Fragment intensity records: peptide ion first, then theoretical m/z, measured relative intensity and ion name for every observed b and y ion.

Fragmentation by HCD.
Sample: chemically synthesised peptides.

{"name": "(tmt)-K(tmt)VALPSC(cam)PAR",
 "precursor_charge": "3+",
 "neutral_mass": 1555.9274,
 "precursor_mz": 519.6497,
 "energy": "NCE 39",
 "mass_to_charge": [970.514,871.445,870.618,800.408,757.534,691.915,687.324,686.497,656.397,607.870,590.271,587.428,527.855,503.239,484.339,435.812,379.270,344.166,343.752,343.209,294.218,246.156,175.119],
 "relInt": [9,11,6,11,10,7,59,3,8,23,11,5,21,7,3,58,100,9,31,11,23,38,58],
 "ann": ["y9","y8","b4","y7","b3","b9++","y6","b2","b8++","b7++","y5","b1","b6++","y4","b5++","b4++","b3++","y6++","b2++","y3","b1++","y2","y1"]}

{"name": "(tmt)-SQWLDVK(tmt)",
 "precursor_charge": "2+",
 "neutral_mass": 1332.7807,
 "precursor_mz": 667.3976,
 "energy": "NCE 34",
 "mass_to_charge": [1017.593,958.520,889.534,859.451,744.424,703.455,631.340,590.371,475.344,445.261,376.276,317.202],
 "relInt": [12,19,27,92,20,27,27,31,100,31,32,25],
 "ann": ["y6","b6","y5","b5","b4","y4","b3","y3","y2","b2","y1","b1"]}

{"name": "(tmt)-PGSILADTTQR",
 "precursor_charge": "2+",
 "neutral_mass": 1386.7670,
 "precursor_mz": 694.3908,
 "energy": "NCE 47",
 "mass_to_charge": [1061.559,1004.537,917.505,883.509,804.421,768.482,697.445,691.337,620.300,584.361,505.273,471.276,404.225,384.244,303.178,175.119],
 "relInt": [2,1,2,18,5,7,29,5,6,57,84,78,14,24,19,100],
 "ann": ["y10","y9","y8","b7","y7","b6","b5","y6","y5","b4","y4","b3","y3","b2","y2","y1"]}

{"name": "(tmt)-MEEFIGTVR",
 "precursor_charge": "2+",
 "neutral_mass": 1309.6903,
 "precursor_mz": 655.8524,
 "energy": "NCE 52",
 "mass_to_charge": [950.494,936.470,879.448,821.452,766.364,692.409,619.296,545.341,490.253,432.257,375.235,361.211,274.187,175.119],
 "relInt": [1,2,2,2,22,3,72,3,49,6,2,36,13,100],
 "ann": ["y8","b6","b5","y7","b4","y6","b3","y5","b2","y4","y3","b1","y2","y1"]}

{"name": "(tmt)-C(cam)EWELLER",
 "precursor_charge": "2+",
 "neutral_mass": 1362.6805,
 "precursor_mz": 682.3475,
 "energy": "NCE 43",
 "mass_to_charge": [1060.533,974.494,947.449,845.452,834.365,705.323,659.372,530.330,519.243,417.246,390.201,304.162,175.119],
 "relInt": [1,3,11,7,40,19,3,15,31,6,21,9,100],
 "ann": ["b6","y7","b5","y6","b4","b3","y5","y4","b2","y3","b1","y2","y1"]}

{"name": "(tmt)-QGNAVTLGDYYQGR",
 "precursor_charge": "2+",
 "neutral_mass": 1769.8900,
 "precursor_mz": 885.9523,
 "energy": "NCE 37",
 "mass_to_charge": [1413.676,1411.706,1356.654,1248.642,1242.611,1171.574,1085.579,1072.506,971.458,970.552,913.530,858.374,800.446,699.399,686.326,600.330,529.293,523.262,415.250,360.199,358.229,232.140,175.119],
 "relInt": [18,5,5,7,9,11,37,18,8,5,7,11,23,35,100,43,30,9,12,9,30,10,32],
 "ann": ["y13","b11","y12","b10","y11","y10","b9","y9","y8","b8","b7","y7","b6","b5","y5","b4","b3","y4","b2","y3","b1","y2","y1"]}

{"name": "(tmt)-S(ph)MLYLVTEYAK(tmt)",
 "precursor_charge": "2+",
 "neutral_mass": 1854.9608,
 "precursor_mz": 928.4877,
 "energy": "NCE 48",
 "mass_to_charge": [1052.619,939.535,917.440,840.466,804.356,739.419,641.293,610.376,528.209,447.313,397.169,376.276],
 "relInt": [4,10,4,28,11,16,22,48,6,69,55,100],
 "ann": ["y7","y6","b5","y5","b4","y4","b3","y3","b2","y2","b1","y1"]}

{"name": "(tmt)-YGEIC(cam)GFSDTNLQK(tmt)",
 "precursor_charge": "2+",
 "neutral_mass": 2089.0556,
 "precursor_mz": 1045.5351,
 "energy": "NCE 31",
 "mass_to_charge": [1714.794,1697.837,1511.773,1473.652,1398.688,1359.609,1258.561,1238.658,1143.534,1056.502,1034.568,947.536,852.412,832.509,731.461,692.382,579.298,504.334,450.255,393.234,376.276],
 "relInt": [31,25,34,14,51,10,79,44,13,31,38,16,35,87,8,49,97,48,9,36,100],
 "ann": ["b13","y13","y11","b11","y10","b10","b9","y9","b8","b7","y7","y6","b5","y5","y4","b4","b3","y2","b2","b1","y1"]}

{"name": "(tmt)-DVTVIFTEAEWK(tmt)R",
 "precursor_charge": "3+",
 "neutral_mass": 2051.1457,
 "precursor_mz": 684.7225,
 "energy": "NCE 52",
 "mass_to_charge": [1295.695,918.536,904.534,757.466,718.456,644.382,545.313,532.377,459.772,444.266,359.732,345.197,175.119],
 "relInt": [1,2,2,13,3,44,84,2,3,46,2,100,47],
 "ann": ["y8","y5","b6","b5","y3","b4","b3","y2","y5++","b2","y3++","b1","y1"]}

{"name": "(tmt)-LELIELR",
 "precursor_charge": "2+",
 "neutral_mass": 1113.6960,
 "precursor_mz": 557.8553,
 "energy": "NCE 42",
 "mass_to_charge": [827.508,772.456,698.465,643.414,585.381,530.330,472.297,417.246,343.254,288.203,175.119],
 "relInt": [41,12,39,20,82,5,92,4,42,100,72],
 "ann": ["b5","y6","b4","y5","b3","y4","b2","y3","b1","y2","y1"]}

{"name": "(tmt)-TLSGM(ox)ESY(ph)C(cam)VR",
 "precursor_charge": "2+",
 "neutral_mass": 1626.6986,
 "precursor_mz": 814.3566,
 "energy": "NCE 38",
 "mass_to_charge": [1453.594,1297.495,1184.411,1097.379,951.465,893.322,864.433,764.280,735.391,677.248,588.355,531.334,444.302,434.218,331.218,274.187,175.119],
 "relInt": [4,3,4,3,6,8,14,41,10,13,28,36,58,8,100,16,93],
 "ann": ["b10","y10","y9","y8","b7","y6","b6","y5","b5","y4","b4","b3","b2","y3","b1","y2","y1"]}

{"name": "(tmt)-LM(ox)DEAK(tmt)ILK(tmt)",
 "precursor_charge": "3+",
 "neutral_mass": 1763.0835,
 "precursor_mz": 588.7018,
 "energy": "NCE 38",
 "mass_to_charge": [1388.822,734.359,711.426,694.915,637.908,605.317,602.444,581.831,580.394,515.873,490.290,489.360,480.355,376.276,343.254],
 "relInt": [8,4,6,7,24,16,22,8,100,46,2,35,10,47,32],
 "ann": ["b8","b4","y8++","b8++","y7++","b3","y3","b6++","y6++","y5++","b2","y2","y4++","y1","b1"]}

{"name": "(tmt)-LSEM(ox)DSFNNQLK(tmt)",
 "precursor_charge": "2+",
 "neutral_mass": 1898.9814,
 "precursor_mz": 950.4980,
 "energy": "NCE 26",
 "mass_to_charge": [1557.742,1524.720,1411.636,1194.632,1079.605,992.573,908.423,845.504,821.391,731.461,617.418,559.329,489.360,430.286,376.276,343.254],
 "relInt": [20,20,10,10,100,10,10,20,80,20,20,40,40,20,100,60],
 "ann": ["y11","b11","b10","y8","y7","y6","b6","y5","b5","y4","y3","b3","y2","b2","y1","b1"]}

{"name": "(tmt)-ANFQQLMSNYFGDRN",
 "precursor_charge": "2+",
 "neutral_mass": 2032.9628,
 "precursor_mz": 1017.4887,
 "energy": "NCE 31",
 "mass_to_charge": [1344.600,1216.542,1149.592,1103.458,1062.560,951.462,931.520,818.436,771.342,690.377,608.279,562.319,552.232,461.210,415.250,301.207,289.162],
 "relInt": [15,20,10,18,28,36,43,61,13,54,12,36,11,21,35,56,100],
 "ann": ["y11","y10","b8","y9","b7","b14++","b6","b5","y6","b4","y5","b3","y9++","y4","b2","b1","y2"]}